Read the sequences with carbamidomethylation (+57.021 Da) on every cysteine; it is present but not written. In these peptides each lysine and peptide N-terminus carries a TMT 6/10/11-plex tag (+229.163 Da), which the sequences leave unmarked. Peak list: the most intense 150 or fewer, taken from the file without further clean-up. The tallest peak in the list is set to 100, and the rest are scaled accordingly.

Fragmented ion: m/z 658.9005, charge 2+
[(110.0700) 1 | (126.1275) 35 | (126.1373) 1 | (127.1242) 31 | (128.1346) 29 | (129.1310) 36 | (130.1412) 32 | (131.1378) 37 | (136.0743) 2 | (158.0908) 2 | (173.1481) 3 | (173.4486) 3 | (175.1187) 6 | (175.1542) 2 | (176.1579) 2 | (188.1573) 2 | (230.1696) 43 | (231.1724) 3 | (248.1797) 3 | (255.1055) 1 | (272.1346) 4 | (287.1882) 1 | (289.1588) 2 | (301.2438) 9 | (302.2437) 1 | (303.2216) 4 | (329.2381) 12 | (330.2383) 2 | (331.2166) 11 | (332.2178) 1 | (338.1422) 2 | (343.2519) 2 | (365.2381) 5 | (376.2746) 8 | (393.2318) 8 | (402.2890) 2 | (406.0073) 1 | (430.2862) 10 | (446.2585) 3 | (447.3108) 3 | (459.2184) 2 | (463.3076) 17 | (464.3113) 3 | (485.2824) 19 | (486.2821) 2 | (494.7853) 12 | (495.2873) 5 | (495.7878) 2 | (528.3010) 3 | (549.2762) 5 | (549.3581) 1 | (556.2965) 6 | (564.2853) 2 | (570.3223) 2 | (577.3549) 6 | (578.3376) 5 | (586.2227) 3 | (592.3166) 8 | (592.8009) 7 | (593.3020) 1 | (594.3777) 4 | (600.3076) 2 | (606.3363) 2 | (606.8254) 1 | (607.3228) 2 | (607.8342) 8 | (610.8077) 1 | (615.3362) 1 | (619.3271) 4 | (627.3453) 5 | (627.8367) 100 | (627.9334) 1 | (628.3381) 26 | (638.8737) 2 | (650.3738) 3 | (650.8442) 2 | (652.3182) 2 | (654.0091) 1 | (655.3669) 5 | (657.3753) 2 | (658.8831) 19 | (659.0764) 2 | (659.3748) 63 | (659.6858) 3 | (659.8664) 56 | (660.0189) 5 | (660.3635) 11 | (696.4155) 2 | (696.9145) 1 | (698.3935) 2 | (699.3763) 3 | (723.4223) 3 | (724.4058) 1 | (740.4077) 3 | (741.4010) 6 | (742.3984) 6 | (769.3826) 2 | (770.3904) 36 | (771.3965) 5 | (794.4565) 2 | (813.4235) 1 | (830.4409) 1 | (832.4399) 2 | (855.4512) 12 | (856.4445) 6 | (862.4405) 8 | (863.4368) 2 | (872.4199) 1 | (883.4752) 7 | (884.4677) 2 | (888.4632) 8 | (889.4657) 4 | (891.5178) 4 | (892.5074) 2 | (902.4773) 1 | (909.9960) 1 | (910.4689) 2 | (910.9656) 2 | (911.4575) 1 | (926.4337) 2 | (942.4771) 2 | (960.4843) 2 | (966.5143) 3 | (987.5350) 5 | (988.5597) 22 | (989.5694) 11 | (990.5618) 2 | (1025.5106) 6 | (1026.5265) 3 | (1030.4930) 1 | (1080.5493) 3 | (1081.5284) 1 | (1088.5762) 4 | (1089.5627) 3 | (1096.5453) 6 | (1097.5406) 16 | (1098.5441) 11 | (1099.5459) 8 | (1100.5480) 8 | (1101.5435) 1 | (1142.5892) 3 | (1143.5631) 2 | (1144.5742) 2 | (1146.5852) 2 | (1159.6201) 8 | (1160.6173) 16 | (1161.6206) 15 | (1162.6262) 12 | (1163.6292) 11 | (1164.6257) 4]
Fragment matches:
376.2746 y1 +K
447.3108 y2 +A
794.4565 y5 +AEF
891.5178 y6 +P
446.2585 y6++
988.5597 y7 +P
494.7853 y7++
329.2381 b1 +V
594.3777 b4 +PPA
723.4223 b5 +E
430.2862 y2-NH3
577.3549 y3-NH3
301.2438 a1
230.1696 cleaved tag
126.1275 reporter ion
127.1242 reporter ion
128.1346 reporter ion
129.1310 reporter ion
130.1412 reporter ion
131.1378 reporter ion
231.1724 cleaved tag isotope
302.2437 a1 isotope
330.2383 b1 isotope
495.2873 y7++ isotope
495.7878 y7++ 2nd isotope
989.5694 y7 isotope
Interpretation: VPPAEFAK (prob. 99%)
Modifications: only the fixed ones
Backbone bonds with an ion: 7 of 7
From protein: Peptidyl-prolyl cis-trans isomerase (At1g26550, A0A178WE75)
Protein positions: 74-81
Species: Arabidopsis thaliana
Precursor neutral mass: 1315.786 Da
Residues the ladder does not order: none

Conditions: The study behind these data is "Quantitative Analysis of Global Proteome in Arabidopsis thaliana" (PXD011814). The sample was obtained from Arabidopsis thaliana. Recorded for this sample: material: seedling. Protease used: trypsin. The spectra come from Q Exactive, and fragmentation was by HCD.